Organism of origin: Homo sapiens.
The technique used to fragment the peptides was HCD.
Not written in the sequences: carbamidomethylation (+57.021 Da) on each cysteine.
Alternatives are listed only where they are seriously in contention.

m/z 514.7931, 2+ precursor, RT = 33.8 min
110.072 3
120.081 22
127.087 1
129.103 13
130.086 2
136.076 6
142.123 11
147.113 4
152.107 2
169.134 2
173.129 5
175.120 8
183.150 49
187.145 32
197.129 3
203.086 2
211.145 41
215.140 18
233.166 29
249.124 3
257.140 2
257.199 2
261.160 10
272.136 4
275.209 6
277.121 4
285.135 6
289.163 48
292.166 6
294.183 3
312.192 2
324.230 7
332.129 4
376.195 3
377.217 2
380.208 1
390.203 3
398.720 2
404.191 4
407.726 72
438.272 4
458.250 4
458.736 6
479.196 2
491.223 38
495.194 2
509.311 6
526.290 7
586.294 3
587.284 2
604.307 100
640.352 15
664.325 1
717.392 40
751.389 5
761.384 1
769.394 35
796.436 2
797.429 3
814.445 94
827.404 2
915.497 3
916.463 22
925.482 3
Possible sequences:
#1 ITPLLSDNR (near certain, 99%)
Mods: none | Elemental formula: C44H77N13O15 | Calculated monoisotopic mass: 1027.5662 Da | Explained intensity: 69% | Backbone bonds with an ion: 8 of 8
Fragment ions:
mz,ion
175.120,y1
289.163,y2
404.191,y3
491.223,y4
604.307,y5
717.392,y6
814.445,y7
407.726,y7++
915.497,y8
458.250,y8++
215.140,b2
312.192,b3
272.136,y2-NH3
586.294,y5-H2O
587.284,y5-NH3
796.436,y7-H2O
398.720,y7-H2O++
197.129,b2-H2O
294.183,b3-H2O
187.145,a2
183.150,internal-PL-CO
211.145,internal-PL
324.230,internal-PLL
526.290,internal-PLLSD